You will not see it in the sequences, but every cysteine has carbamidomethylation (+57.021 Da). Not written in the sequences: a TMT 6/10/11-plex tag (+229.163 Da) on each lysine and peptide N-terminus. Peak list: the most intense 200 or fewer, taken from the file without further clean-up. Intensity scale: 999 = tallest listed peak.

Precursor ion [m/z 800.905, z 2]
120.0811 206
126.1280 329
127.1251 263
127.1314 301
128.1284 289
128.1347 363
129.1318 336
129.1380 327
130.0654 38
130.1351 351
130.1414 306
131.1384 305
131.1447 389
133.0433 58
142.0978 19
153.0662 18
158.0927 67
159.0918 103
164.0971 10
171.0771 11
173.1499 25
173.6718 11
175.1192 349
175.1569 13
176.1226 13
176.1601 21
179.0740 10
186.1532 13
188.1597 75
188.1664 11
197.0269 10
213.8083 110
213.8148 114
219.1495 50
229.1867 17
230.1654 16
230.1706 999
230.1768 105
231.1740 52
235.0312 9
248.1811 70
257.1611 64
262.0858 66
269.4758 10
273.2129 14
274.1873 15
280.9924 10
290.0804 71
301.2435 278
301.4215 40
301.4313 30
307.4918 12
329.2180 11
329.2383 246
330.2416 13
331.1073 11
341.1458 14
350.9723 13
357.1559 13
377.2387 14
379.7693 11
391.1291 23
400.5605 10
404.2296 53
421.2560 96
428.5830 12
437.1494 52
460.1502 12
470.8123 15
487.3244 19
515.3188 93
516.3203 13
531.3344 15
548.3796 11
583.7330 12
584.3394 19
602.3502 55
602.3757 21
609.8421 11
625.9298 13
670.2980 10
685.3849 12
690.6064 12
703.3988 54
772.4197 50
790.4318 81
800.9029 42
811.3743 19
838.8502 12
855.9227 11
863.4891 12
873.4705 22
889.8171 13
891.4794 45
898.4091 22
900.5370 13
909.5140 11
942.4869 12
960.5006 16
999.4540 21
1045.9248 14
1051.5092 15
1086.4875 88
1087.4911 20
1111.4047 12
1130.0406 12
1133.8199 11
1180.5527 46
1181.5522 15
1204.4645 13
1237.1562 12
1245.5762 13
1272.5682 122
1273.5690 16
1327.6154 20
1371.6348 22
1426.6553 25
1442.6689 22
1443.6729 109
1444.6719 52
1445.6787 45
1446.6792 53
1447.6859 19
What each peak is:
y1 +R: 175.1192
y2 +V: 274.1873
y3 +F: 421.2560
y6 +TCE: 811.3743
y7 +S: 898.4091
y8 +T: 999.4540
y9 +S: 1086.4875
y10 +W: 1272.5682
b1 +V: 329.2383
b2 +W: 515.3188
b3 +S: 602.3502
b4 +T: 703.3988
b5 +S: 790.4318
b6 +T: 891.4794
b7 +C: 1051.5092
b8 +E: 1180.5527
b9 +F: 1327.6154
y1-NH3: 158.0927
y2-NH3: 257.1611
y3-NH3: 404.2296
b3-H2O: 584.3394
b4-H2O: 685.3849
b5-H2O: 772.4197
b6-H2O: 873.4705
a1: 301.2435
a2: 487.3244
parent^2+: 800.9029
int(TC): 262.0858
int(CE): 290.0804
int(TCE): 391.1291
int(CEF): 437.1494
imm(F): 120.0811
imm(C(cam)): 133.0433
imm(W): 159.0918
cleaved tag: 230.1706
reporter ion: 126.1280
reporter ion: 127.1251
reporter ion: 127.1314
reporter ion: 128.1284
reporter ion: 128.1347
reporter ion: 129.1318
reporter ion: 129.1380
reporter ion: 130.1351
reporter ion: 130.1414
reporter ion: 131.1384
reporter ion: 131.1447
y1 M+1: 176.1226
cleaved tag M+1: 231.1740
b1 M+1: 330.2416
b2 M+1: 516.3203
y9 M+1: 1087.4911
b8 M+1: 1181.5522
y10 M+1: 1273.5690
Rank 1: VWSTSTCEFVR - 0.99
Mods: only the fixed ones
Molecular formula: C68[13C]4H110N17[15N]O21S
Theoretical neutral mass: 1599.7918 Da
Backbone bonds with an ion: 10 of 10
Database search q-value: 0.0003
Protein's organism: Mus musculus

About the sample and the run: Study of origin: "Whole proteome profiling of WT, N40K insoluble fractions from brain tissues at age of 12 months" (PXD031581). The sample comes from Mus musculus. The enzyme used for digestion was trypsin. Fragmentation by HCD; spectra measured on Q Exactive HF.